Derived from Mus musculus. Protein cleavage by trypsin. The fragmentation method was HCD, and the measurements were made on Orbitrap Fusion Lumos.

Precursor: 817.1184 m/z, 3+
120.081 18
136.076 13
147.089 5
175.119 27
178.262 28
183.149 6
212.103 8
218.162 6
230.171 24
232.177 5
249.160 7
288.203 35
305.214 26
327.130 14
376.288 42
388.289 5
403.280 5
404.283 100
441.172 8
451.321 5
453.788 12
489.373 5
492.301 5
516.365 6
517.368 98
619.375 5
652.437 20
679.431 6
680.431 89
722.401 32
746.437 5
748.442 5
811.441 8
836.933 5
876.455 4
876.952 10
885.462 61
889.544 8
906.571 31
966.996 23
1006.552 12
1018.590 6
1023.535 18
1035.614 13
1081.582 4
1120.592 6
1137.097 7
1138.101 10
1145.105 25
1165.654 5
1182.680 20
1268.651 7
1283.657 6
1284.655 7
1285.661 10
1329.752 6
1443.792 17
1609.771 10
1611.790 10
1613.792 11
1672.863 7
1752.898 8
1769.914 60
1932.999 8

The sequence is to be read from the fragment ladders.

A precursor at m/z 817.1184 with charge 3+ means a neutral mass of 2448.333 Da.

Stepping through the y ions from the C-terminus, beginning from water plus a proton (19.018):
y1 175.119: +156.101 = R
y2 288.203: +113.084 = L/I
y? 906.571: +618.368 = a gap (could be K(+304.21) + W, in either order)
y? 1035.614: +129.043 = E
y? 1182.680: +147.066 = F
y? 1329.752: +147.072 = F
y? 1443.792: +114.040 = N
y? 1672.863: +229.071 = a gap (could be D + N, in either order)
y? 1769.914: +97.051 = P
Beyond the last y ion, up to the whole peptide (MH+): 679.43 = an open gap

Here is the b series, read from the N-terminus and starting from a proton (1.007):
b1 404.283: +403.276 = V with the terminal +304.21
b2 517.368: +113.085 = L/I
b3 680.431: +163.063 = Y
b? 1006.552: +326.121 = maybe Y + Y
b? 1120.592: +114.040 = N

So far the sequence reads (tmtpro)-VLYP[229.071 Da]NFFE[618.368 Da]LR, with masses in place of the unread parts. Mass does not tell L from I, so L stands for either.

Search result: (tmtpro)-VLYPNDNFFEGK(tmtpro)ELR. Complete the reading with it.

229.071: ND, 229.070 by calculation
618.368: GK(tmtpro)E, 618.366 by calculation
Whole peptide: calculated 2448.330 Da, measured 2448.333.

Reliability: 0.99
Peaks accounted for: 175.119: y1, 288.203: y2, 906.571: y5, 453.788: y5++, 1035.614: y6, 1182.680: y7, 1329.752: y8, 1443.792: y9, 722.401: y9++, 1672.863: y11, 836.933: y11++, 1769.914: y12, 885.462: y12++, 966.996: y13++, 1023.535: y14++, 404.283: b1, 517.368: b2, 680.431: b3, 1006.552: b6, 1120.592: b7, 1081.582: b13++, 889.544: y5-NH3, 1018.590: y6-NH3, 1165.654: y7-NH3, 1752.898: y12-NH3, 876.455: y12-H2O++, 876.952: y12-NH3++, 376.288: a1, 489.373: a2, 652.437: a3, 811.441: parent-NH3+++, 212.103: internal-PN, 327.130: internal-PND, 441.172: internal-PNDN, 619.375: internal-EGK(tmtpro), 120.081: F immonium, 136.076: Y immonium, 305.214: intact tag